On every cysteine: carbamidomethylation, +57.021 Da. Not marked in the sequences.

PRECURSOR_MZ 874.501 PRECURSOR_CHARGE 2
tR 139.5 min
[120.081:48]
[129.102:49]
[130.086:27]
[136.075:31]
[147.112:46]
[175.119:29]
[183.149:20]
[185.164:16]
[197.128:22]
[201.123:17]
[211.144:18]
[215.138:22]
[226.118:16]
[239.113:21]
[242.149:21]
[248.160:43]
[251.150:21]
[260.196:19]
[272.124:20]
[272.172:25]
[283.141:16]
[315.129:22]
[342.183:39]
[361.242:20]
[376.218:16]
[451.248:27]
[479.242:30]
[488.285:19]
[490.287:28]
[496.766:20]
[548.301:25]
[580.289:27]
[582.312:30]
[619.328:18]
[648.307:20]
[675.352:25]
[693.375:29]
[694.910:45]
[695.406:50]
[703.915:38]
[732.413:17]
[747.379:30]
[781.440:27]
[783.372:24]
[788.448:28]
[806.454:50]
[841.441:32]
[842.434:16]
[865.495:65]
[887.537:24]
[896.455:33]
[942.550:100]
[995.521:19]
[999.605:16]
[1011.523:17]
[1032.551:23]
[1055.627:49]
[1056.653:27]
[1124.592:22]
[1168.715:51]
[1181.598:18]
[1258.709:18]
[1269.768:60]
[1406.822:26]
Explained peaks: y1 (147.112), y2 (248.160), y3 (361.242), y4 (490.287), y5 (619.328), y6 (732.413), y8 (942.550), y9 (1055.627), y10 (1168.715), y11 (1269.768), y12 (1406.822), y12++ (703.915), b3 (342.183), b4 (479.242), b5 (580.289), b6 (693.375), b7 (806.454), b11 (1258.709), y1-H2O (129.102), y1-NH3 (130.086), y12-H2O++ (694.910), y12-NH3++ (695.406), b7-H2O (788.448), a4 (451.248), precursor-H2O++ (865.495), PL-CO internal (183.149), TI-H2O internal (197.128), PL internal (211.144), TI internal (215.138), HT internal (239.113), LH internal (251.150), PLLQ[+0.9840]E internal (582.312)
First choice: MPLHTIIPLLQ[+0.9840]ELTK
Match confidence: 99%
Mods: deamidation on Q11 | Calculated mass: 1746.9954 Da | Matched intensity: 61% | From protein: WD repeat-containing protein 43 (WDR43, Q15061) | Location: 497-511 | Observed mass: 1746.987 Da | Order not shown by the fragments: M1-L3, P8-L9

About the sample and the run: The sample analysed here came from Homo sapiens. Sample details: run type: fraction series; strain: HEK293; material: cells; dose: 1 mg peptide; fraction: 04. The proteins had been digested by trypsin. Fragmentation technique: HCD.